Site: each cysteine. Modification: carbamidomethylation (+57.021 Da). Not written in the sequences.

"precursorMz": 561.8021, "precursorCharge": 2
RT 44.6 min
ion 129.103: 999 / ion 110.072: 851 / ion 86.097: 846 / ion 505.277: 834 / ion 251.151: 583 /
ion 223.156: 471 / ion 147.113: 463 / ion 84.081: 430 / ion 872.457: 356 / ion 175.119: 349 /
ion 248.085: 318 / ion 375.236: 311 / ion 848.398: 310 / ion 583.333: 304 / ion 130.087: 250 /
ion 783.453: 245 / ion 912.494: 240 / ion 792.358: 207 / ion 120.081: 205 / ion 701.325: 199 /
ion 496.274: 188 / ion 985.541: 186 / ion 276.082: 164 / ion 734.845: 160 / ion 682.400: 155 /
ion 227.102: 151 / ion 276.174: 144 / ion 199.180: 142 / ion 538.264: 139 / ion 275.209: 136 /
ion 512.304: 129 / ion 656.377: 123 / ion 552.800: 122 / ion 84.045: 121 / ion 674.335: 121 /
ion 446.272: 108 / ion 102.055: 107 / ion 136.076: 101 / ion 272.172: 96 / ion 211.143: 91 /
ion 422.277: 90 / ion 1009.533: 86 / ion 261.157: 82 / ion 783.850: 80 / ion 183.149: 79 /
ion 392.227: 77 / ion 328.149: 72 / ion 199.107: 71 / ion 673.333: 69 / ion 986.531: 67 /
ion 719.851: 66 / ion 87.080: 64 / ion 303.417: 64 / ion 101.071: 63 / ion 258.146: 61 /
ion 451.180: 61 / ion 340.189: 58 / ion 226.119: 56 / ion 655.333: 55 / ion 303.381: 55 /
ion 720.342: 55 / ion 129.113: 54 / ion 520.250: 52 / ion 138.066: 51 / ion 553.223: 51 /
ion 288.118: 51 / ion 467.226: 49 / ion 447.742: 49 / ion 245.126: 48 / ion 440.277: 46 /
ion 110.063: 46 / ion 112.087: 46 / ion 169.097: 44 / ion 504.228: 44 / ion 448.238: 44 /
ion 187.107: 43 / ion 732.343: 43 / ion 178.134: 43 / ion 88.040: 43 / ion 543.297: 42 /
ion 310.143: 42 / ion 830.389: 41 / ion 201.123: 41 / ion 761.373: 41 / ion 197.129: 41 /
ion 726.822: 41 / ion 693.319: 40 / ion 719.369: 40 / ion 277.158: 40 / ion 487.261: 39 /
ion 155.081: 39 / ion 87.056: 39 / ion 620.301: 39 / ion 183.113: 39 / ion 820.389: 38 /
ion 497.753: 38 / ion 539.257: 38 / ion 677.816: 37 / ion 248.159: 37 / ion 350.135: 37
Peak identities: 84.081 Imm-K-NH3, 86.097 Imm-L/I, 88.040 Imm-D, 110.072 Imm-H, 120.081 Imm-F, 129.103 y1-H2O+, 130.087 y1-NH3+, 136.076 Imm-Y, 147.113 y1+, 223.156 a2+, 251.151 b2+, 275.209 y2+, 288.118 TDA internal, 350.135 DAY internal, 422.277 y3+, 467.226 b4+, 520.250 b5-H2O+, 538.264 b5+, 552.800 p-H2O++, 656.377 y5+, 673.333 a6+, 701.325 b6+, 830.389 b7-H2O+, 848.398 b7+, 872.457 y7+, 985.541 y8+
Candidates:
- HLTDAYFKK, almost certain
Modifications: none
Intensity explained: 49%
Bond coverage: 7 of 8
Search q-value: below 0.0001
Source protein: Large ribosomal subunit protein eL6 (RPL6, Q02878)
Residues: 211-219
Organism: Homo sapiens

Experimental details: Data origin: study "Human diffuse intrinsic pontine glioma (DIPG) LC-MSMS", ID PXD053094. The material is from Homo sapiens. Whole-cell lysates of DIPG cells immunoprecipitated with anti-Flag affinity gel, eluates run on SDS-PAGE, Coomassie-stained bands excised, in-gel digested and analysed by LC-MS/MS on a Q Exactive HF; database search against human UniProt at 1% FDR. Experimental condition: material: anti-Flag immunoprecipitate from whole-cell lysate; extract: Flag affinity pull-down, SDS-PAGE gel bands. Digested with trypsin. Which instrument and fragmentation? Q Exactive HF and HCD.